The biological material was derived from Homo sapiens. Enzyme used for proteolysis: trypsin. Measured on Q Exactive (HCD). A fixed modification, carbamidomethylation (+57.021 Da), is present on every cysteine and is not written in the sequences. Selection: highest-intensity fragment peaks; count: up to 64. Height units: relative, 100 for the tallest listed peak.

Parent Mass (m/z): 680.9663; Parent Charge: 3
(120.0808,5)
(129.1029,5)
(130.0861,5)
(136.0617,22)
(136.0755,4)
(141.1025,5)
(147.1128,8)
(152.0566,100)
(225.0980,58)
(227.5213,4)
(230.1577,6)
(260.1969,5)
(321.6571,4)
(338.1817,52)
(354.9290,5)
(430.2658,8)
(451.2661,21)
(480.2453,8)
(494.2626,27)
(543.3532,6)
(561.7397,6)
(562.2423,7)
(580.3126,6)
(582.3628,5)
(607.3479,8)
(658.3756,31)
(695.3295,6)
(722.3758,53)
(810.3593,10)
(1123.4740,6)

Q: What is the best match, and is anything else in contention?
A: {"SHILEDDENS[Phospho]VDISM[Oxidation]LK": 0.99}

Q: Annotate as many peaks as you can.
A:
y1: 147.1128
y2: 260.1969
y4: 494.2626
y5: 607.3479
y6: 722.3758
b2: 225.0980
b3: 338.1817
b4: 451.2661
b5: 580.3126
b6: 695.3295
b7: 810.3593
y1-H2O: 129.1029
y1-NH3: 130.0861
y4-CH4SO: 430.2658
y5-CH4SO: 543.3532
y6-CH4SO: 658.3756
b10-H3PO4²⁺: 561.7397
b10-H3PO4²⁺ iso1: 562.2423

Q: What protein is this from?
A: WD repeat and HMG-box DNA-binding protein 1 (WDHD1, O75717), residues 374 to 390.

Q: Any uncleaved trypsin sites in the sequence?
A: It has none.

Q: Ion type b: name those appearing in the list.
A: b2, b3, b4, b5, b6 and b7.